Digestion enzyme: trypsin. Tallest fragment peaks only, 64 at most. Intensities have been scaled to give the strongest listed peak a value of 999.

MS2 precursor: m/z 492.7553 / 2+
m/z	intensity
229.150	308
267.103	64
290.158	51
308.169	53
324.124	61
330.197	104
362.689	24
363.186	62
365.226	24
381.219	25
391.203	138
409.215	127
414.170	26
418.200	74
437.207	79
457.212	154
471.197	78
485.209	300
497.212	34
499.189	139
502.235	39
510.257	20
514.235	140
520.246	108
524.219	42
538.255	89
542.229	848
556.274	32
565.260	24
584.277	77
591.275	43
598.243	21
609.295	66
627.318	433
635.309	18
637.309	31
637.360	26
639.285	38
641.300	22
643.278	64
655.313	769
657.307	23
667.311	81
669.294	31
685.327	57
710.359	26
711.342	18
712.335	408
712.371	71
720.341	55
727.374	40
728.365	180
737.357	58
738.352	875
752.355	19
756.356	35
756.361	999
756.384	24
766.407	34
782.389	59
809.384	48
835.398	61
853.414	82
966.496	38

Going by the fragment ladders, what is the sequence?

The precursor has m/z 492.7553 and charge 2+, which gives a neutral mass of 983.496 Da.

y series, read from the C-terminus, starting from water plus a proton (19.018):
y2 229.150: +210.132 = a gap consistent with L/I + P
y3 330.197: +101.047 = T
y ion 637.360: +307.163 = unidentified residues
y ion 766.407: +129.047 = E
Last y ion to MH+: 218.10 = a gap consistent with A + F

b ladder (N-terminus first), start = proton (1.007):
b ion 485.209: +484.202 = unidentified residues
b ion 542.229: +57.020 = G
b ion 655.313: +113.084 = L/I
b ion 756.361: +101.048 = T
b ion 853.414: +97.053 = P
From the last b ion up to MH+ less water: 113.08 = L/I

b 485.209 plus y 637.360 differs from the neutral mass plus two protons by 137.06 = H

Partial sequence: (218.10 Da)EHGLTPL. Mass does not tell L from I, so L stands for either.

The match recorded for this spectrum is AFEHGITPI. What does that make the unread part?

218.10: AF, 218.106 by calculation
Its calculated mass is 983.508 Da, and the precursor gives 983.496.

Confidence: near certain, 99%
Fragment ions:
229.150  y2
308.169  internal-HGI
324.124  internal-EHG
330.197  y3
409.215  internal-HGIT
414.170  internal-FEH
418.200  b8-H2O++
437.207  internal-EHGI
457.212  a4
471.197  internal-FEHG
485.209  b4
514.235  a5
524.219  b5-H2O
542.229  b5
627.318  a6
637.309  b6-H2O
637.360  y6
655.313  b6
728.365  a7
738.352  b7-H2O
756.361  b7
766.407  y7
835.398  b8-H2O
853.414  b8